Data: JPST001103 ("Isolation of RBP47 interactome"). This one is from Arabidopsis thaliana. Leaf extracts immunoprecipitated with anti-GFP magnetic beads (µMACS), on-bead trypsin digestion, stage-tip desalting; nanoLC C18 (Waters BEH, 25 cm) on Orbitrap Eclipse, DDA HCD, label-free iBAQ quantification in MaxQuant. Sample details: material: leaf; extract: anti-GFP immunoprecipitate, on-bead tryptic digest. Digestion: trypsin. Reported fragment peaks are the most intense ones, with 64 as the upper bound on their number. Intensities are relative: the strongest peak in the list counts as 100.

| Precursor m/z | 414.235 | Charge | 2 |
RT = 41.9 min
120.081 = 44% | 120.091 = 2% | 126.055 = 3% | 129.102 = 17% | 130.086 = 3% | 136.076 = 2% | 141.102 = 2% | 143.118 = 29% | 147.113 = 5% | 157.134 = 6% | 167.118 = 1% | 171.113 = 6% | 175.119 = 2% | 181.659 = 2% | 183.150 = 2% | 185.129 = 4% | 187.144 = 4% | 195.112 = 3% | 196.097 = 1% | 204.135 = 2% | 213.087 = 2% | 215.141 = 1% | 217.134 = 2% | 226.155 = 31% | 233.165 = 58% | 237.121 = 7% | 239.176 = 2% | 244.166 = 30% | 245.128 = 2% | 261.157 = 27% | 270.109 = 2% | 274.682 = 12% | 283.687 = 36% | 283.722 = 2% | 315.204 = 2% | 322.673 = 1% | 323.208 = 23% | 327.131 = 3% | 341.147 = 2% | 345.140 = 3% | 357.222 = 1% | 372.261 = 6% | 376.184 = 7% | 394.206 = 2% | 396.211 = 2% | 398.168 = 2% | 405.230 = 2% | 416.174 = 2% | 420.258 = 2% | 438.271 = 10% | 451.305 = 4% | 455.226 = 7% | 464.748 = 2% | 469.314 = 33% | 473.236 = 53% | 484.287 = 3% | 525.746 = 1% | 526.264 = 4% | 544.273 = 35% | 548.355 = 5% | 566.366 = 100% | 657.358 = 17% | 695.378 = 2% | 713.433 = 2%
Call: GLLGPENK
Confidence in the match: probable
Bond coverage: 5 of 7
Measured neutral mass: 826.455 Da
What each peak is: 129.102 [y(1)-H2O] | 130.086 [y(1)-NH3] | 143.118 [a(2)] | 147.113 [y(1)] | 171.113 [b(2)] | 261.157 [y(2)] | 323.208 [b(4)-H2O] | 341.147 [internal-PEN] | 398.168 [internal-GPEN] | 405.230 [p-H2O 2+] | 420.258 [b(5)-H2O] | 438.271 [b(5)] | 526.264 [y(5)-H2O] | 544.273 [y(5)] | 657.358 [y(6)]